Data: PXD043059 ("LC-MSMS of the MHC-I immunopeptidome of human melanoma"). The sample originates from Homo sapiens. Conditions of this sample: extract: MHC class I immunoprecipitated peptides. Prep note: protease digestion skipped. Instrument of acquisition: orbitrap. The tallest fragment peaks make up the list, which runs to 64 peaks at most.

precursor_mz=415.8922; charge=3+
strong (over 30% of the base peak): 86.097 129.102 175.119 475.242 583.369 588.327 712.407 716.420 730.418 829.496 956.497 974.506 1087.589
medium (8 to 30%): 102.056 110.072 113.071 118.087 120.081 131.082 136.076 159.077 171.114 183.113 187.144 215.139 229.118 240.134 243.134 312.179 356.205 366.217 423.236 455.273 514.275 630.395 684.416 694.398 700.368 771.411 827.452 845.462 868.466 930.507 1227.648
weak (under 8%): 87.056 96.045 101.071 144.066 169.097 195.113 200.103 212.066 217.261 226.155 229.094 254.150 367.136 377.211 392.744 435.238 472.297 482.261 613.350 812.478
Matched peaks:
- 175.119: y1
- 312.179: y2
- 475.242: y3
- 588.327: y4
- 716.420: y5
- 845.462: y6
- 423.236: y6²⁺
- 974.506: y7
- 1087.589: y8
- 159.077: b2
- 827.452: y6-H2O
- 956.497: y7-H2O
- 254.150: b3-H2O
- 377.211: b7-H2O²⁺
- 131.082: a2
- 187.144: int. TI-CO
- 215.139: int. TI
- 243.134: int. IE
- 86.097: immonium L/I
- 102.056: immonium E
- 110.072: immonium H
- 136.076: immonium Y
Sequences that fit:
* GTIEEKIYHR	near certain
Mods: none
Elemental formula: C55H88N16O17
Calculated monoisotopic mass: 1244.6513 Da
Matched intensity: 50%
Protein's organism: Homo sapiens
Neutral mass: 1244.655 Da